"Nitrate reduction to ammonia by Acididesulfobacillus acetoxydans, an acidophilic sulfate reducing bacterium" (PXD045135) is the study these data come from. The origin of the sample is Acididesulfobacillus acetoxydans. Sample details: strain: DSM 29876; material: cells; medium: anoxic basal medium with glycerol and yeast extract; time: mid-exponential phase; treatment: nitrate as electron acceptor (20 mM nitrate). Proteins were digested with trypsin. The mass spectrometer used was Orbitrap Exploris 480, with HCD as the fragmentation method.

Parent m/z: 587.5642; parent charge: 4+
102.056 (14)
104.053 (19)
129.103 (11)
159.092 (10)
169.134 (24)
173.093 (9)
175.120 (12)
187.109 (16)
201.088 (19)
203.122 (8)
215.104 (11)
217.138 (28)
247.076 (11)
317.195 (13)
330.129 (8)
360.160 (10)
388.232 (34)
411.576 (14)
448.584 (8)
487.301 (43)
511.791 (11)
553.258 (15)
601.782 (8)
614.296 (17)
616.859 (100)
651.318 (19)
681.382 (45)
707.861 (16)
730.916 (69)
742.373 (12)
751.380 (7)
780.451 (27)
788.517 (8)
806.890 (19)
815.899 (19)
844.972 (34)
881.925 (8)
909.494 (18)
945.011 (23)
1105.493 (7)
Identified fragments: [(175.12, "y1"), (511.79, "y8(2+)"), (616.86, "y10(2+)"), (411.58, "y10(3+)"), (681.38, "y11(2+)"), (730.92, "y12(2+)"), (780.45, "y13(2+)"), (844.97, "y14(2+)"), (909.49, "y15(2+)"), (945.01, "y16(2+)"), (360.16, "b3"), (217.14, "a2"), (173.09, "internal-AE-CO"), (187.11, "internal-DV-CO"), (201.09, "internal-AE"), (215.10, "internal-DV"), (247.08, "internal-MD"), (330.13, "internal-AEE"), (102.06, "imm. E"), (104.05, "imm. M")]
Likeliest peptide: IMDVAEEVVEPIMHRPQVVR (prob. 99%)
Mods: none
Calculated mass: 2346.2188 Da
Explained intensity: 62%
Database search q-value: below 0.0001
From protein: 4-hydroxy-2-oxovalerate aldolase (DEACI_1575, A0A8S0WFD0)
Location: 256-275
Order not fixed by the main ion series: I1-D3, P11-I12, M13-V19